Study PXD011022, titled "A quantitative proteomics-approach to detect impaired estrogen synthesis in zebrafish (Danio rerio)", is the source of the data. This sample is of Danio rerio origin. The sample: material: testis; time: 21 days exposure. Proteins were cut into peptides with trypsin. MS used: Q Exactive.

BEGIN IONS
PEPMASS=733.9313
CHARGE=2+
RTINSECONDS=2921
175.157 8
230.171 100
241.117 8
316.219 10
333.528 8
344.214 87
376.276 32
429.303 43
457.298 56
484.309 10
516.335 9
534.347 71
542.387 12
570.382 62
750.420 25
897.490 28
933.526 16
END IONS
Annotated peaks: y1 376.276; y3 534.347; y5 750.420; y6 897.490; b1 344.214; b2 457.298; b3 570.382; b6 933.526; y3-H2O 516.335; a1 316.219; a2 429.303; a3 542.387; cleaved tag 230.171
Possible peptides:
1. (tmt)-NLLFTDGTK(tmt) (99%)
Modified residues: a TMT 6/10/11-plex tag on the N-terminus and a TMT 6/10/11-plex tag on K9; Formula: C61[13C]8H113N13[15N]2O19; Monoisotopic mass: 1465.8546 Da; Bond coverage: 6 of 8; From protein: Serotransferrin (tfa, B8JL43); Species: Danio rerio; Precursor neutral mass: 1465.848 Da